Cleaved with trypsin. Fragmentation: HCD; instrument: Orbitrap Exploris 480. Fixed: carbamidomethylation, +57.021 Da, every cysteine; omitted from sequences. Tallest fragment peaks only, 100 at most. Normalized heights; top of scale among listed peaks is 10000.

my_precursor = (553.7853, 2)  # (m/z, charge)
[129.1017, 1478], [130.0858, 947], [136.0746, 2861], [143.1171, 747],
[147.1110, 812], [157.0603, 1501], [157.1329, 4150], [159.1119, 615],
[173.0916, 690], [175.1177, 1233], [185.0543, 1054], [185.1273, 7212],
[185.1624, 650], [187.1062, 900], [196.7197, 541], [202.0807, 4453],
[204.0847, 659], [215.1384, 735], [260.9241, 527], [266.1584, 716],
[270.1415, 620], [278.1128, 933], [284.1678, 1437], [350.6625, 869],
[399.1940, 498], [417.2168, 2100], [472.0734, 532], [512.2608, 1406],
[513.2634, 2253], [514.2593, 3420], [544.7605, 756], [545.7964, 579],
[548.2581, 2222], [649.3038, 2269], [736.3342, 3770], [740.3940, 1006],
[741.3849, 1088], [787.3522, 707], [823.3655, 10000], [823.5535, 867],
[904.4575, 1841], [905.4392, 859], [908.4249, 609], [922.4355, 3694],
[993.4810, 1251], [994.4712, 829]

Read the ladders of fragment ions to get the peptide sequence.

A neutral mass of 1105.556 Da follows from the precursor at m/z 553.7853 with charge 2+.

y series, C-terminal end first, starting from the mass of water plus a proton (19.018):
y1 175.1177: +156.0999 = R
y 417.2168: +242.0991 = a gap consistent with N + Q
y 548.2581: +131.0413 = M
y 649.3038: +101.0457 = T
y 736.3342: +87.0304 = S
y 823.3655: +87.0313 = S
y 922.4355: +99.0700 = V
y 993.4810: +71.0455 = A
Mass difference, last y ion to MH+: 113.08 = L/I

That gives LAVSSTM<242.0991>R; these steps do not settle the rest. I and L are not distinguished.

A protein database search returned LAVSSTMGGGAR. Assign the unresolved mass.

242.0991 = GGGA (calculated 242.102)
Calculated mass 1105.555 Da; observed 1105.556 Da.

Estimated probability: 0.99
Peak identities: 823.37 y9+ | 185.13 b2+ | 157.13 a2+ | 736.33 y8+ | 922.44 y10+ | 649.30 y7+ | 548.26 y6+ | 417.22 y5+ | 993.48 y11+ | 175.12 y1+ | 187.11 int VS | 159.11 int VS-CO